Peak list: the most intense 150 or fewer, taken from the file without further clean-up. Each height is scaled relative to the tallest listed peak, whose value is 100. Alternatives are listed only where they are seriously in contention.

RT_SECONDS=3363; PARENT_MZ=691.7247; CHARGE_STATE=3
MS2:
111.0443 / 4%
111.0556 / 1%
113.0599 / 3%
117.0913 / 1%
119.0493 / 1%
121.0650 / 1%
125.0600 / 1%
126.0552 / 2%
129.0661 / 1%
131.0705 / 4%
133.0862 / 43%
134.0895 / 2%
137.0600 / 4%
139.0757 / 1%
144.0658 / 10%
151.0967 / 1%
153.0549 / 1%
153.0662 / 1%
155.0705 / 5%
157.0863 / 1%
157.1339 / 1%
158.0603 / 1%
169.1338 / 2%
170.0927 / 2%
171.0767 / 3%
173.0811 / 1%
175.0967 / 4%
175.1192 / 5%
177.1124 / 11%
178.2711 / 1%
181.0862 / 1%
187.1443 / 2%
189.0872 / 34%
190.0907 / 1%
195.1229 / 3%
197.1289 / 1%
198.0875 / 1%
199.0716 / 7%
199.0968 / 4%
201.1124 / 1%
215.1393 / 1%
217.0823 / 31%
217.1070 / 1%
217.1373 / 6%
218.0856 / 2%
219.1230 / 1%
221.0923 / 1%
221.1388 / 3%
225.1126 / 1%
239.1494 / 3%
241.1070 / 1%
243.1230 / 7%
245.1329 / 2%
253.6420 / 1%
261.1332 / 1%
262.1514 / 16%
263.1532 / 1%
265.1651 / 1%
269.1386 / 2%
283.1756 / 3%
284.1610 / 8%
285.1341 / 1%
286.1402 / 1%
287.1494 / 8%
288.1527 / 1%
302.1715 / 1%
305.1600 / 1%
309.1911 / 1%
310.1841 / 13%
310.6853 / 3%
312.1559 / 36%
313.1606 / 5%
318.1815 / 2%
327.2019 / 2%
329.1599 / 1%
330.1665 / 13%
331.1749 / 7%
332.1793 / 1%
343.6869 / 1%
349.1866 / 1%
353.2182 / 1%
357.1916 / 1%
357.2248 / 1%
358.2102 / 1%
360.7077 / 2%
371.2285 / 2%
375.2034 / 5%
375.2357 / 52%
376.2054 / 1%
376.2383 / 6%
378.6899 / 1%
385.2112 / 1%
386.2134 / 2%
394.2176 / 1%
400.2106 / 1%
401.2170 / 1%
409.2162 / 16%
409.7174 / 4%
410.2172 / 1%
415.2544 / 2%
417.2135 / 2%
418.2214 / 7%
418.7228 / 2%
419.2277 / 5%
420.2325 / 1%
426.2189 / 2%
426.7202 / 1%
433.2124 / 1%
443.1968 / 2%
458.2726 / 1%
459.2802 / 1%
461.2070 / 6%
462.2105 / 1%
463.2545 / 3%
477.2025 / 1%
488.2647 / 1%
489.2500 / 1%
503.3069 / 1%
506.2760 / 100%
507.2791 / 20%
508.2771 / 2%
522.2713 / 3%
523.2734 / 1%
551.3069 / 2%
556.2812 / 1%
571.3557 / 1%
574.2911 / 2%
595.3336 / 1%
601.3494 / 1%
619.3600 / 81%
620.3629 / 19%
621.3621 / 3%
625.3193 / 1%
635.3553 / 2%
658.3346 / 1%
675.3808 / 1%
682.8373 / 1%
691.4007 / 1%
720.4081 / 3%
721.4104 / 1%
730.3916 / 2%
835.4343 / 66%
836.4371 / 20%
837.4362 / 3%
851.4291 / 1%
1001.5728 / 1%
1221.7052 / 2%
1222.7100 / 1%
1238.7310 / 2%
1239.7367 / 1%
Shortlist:
- PSVFLFPPKPKDTLMISR, probability 30%
- PSVFIFPPKPKDTLMISR, probability 30%
- another sequence or form, probability 40%
Peak identities for the leading candidate:
y4	506.2760
y5	619.3600
y7	835.4343
y3	375.2357
internal DTL-H2O	312.1559
internal DT-CO	189.0872
internal DT	217.0823
y4 isotope	507.2791
y7 isotope	836.4371
y5 isotope	620.3629
y2	262.1514
y7-H2O++	409.2162
internal DTL	330.1665
y5++	310.1841
b3	284.1610
y7++	418.2214
internal DT-H2O	199.0716
internal DTLM	461.2070
internal LM-CO	217.1373
y3 isotope	376.2383
y1	175.1192
internal DTL-H2O isotope	313.1606
y7-H2O++ isotope	409.7174
y6	720.4081
y5++ isotope	310.6853
y7 2nd isotope	837.4362
y5 2nd isotope	621.3621
internal TL-CO	187.1443
internal DT isotope	218.0856
y7++ isotope	418.7228
internal LM	245.1329
b11-NH3	1221.7052
y6++	360.7077
b11	1238.7310
internal TL	215.1393
internal DT-CO isotope	190.0907
y4++	253.6420
y2 isotope	263.1532
internal DTLM isotope	462.2105
y3-NH3	358.2102
internal TL-H2O	197.1289
b11-NH3 isotope	1222.7100
y4-NH3	489.2500
y3-H2O	357.2248
y7-H2O++ 2nd isotope	410.2172
y6 isotope	721.4104
b11 isotope	1239.7367
y5-H2O	601.3494
y4-H2O	488.2647

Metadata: Derived from Mus musculus. Sample conditions: strain: CM+ leukemia cells (Cbfb+/56M, Mx1-Cre+), mixed C57BL/6;129S background; material: leukemia cells, nuclear lysate; health: acute myeloid leukemia; treatment: entinostat; time: 24 h; extract: anti-RUNX1 immunoprecipitation. Cleaved with trypsin. Fragment spectra were generated by HCD and measured on Orbitrap Fusion Lumos.